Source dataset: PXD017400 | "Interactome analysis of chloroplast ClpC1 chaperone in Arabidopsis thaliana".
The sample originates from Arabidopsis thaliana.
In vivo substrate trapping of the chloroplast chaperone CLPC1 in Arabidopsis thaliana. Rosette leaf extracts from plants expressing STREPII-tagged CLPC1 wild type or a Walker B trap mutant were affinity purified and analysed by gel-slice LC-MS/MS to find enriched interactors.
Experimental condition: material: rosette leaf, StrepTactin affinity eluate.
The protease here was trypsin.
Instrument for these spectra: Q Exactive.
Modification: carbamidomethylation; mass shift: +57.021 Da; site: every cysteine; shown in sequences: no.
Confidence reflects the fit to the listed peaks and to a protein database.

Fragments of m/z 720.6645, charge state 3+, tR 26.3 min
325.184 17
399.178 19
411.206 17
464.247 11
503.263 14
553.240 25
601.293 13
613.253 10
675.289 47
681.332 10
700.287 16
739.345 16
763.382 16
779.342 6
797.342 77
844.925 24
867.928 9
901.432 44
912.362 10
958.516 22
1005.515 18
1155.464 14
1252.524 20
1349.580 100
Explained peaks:
y4	411.21
y6 +SD	613.25
y7 +S	700.29
y8 +P	797.34
y8^2	399.18
y9 +D	912.36
y11 +GW	1155.46
y12 +P	1252.52
y13 +P	1349.58
y13^2	675.29
y14^2 +K	739.35
y17^2 +PNI	901.43
b9	1005.52
b9^2	503.26
y8-H2O	779.34
int(PPGWD)	553.24
Top candidate: GDWPNIKPPGWDPSSDTGPH (99%)
Modified residues: none
Chemical formula: C97H134N26O31
Monoisotopic mass: 2158.9708 Da
Bonds covered: 10 of 19
Observed mass: 2158.972 Da
Peptide ends: one end was not made by the enzyme
Order not fixed by the main ion series: G1-W3, P4-I6, G10-W11, S15-D16, T17-H20